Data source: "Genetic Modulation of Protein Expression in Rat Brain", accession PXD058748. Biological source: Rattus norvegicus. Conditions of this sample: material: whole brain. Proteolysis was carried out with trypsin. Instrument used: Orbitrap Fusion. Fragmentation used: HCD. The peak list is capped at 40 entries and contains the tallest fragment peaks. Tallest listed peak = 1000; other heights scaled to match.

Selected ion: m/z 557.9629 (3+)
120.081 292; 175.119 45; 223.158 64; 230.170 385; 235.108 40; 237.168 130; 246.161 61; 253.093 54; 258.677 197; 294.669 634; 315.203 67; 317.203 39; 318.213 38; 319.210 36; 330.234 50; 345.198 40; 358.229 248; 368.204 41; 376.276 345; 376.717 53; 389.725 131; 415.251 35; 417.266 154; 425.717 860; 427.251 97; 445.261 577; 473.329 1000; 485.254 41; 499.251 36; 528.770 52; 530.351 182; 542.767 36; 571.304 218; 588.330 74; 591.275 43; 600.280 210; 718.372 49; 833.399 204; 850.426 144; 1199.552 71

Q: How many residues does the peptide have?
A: Number of residues: 10.

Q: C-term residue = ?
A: Lysine (K)

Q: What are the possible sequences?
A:
#1 [+229.1629]-RSDFDFSDPK[+229.1629] (confidence 99%)

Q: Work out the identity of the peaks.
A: 376.276 [y(1)+]; 473.329 [y(2)+]; 237.168 [y(2)++]; 588.330 [b(3)+]; 294.669 [b(3)++]; 368.204 [b(4)++]; 850.426 [b(5)+]; 425.717 [b(5)++]; 499.251 [b(6)++]; 542.767 [b(7)++]; 1199.552 [b(8)+]; 600.280 [b(8)++]; 571.304 [b(3)-NH3+]; 718.372 [b(4)-NH3+]; 833.399 [b(5)-NH3+]; 591.275 [b(8)-H2O++]; 235.108 [internal-FS]; 120.081 [imm. F]; 230.170 [cleaved tag]

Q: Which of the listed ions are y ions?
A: y1 and y2.

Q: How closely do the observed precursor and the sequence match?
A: By calculation the m/z is 557.9629, which means an error of -0.1 ppm.